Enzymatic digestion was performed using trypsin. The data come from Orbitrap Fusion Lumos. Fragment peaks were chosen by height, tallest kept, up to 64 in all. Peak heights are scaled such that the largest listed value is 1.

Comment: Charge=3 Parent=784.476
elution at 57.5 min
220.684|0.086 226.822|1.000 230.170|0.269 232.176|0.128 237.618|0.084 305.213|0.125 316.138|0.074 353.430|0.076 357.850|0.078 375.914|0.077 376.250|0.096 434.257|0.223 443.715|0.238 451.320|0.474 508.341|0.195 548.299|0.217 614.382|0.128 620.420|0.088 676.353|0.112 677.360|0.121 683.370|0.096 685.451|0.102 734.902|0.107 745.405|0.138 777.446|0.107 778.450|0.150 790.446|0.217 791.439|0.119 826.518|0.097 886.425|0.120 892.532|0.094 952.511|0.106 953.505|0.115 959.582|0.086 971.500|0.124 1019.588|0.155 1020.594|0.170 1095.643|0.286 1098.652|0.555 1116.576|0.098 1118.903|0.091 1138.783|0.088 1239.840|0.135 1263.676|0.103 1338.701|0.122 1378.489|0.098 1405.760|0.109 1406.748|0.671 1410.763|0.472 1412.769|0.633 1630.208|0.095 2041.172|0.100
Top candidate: [+304.2071]-EHEGEIITGVVK[+304.2071]K[+304.2071] - 99%
Molecular formula: C87[13C]21H182N20[15N]6O30 | Theoretical neutral mass: 2350.4042 Da | Explained intensity: 17% | Bonds covered: 6 of 12 | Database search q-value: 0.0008 | Measured neutral mass: 2350.406 Da
Fragment assignments:
220.684|0.086(n/a) 226.822|1.000(n/a) 230.170|0.269(n/a) 232.176|0.128(n/a) 237.618|0.084(n/a) 305.213|0.125(whole tag) 316.138|0.074(n/a) 353.430|0.076(n/a) 357.850|0.078(n/a) 375.914|0.077(n/a) 376.250|0.096(n/a) 434.257|0.223(b1) 443.715|0.238(b5^2) 451.320|0.474(y1) 508.341|0.195(n/a) 548.299|0.217(n/a) 614.382|0.128(n/a) 620.420|0.088(y6^2) 676.353|0.112(n/a) 677.360|0.121(n/a) 683.370|0.096(n/a) 685.451|0.102(n/a) 734.902|0.107(b11^2) 745.405|0.138(n/a) 777.446|0.107(n/a) 778.450|0.150(n/a) 790.446|0.217(n/a) 791.439|0.119(n/a) 826.518|0.097(n/a) 886.425|0.120(b5) 892.532|0.094(n/a) 952.511|0.106(n/a) 953.505|0.115(n/a) 959.582|0.086(y12^2) 971.500|0.124(n/a) 1019.588|0.155(n/a) 1020.594|0.170(n/a) 1095.643|0.286(n/a) 1098.652|0.555(n/a) 1116.576|0.098(n/a) 1118.903|0.091(n/a) 1138.783|0.088(y5) 1239.840|0.135(y6) 1263.676|0.103(n/a) 1338.701|0.122(n/a) 1378.489|0.098(n/a) 1405.760|0.109(n/a) 1406.748|0.671(n/a) 1410.763|0.472(n/a) 1412.769|0.633(n/a) 1630.208|0.095(n/a) 2041.172|0.100(n/a)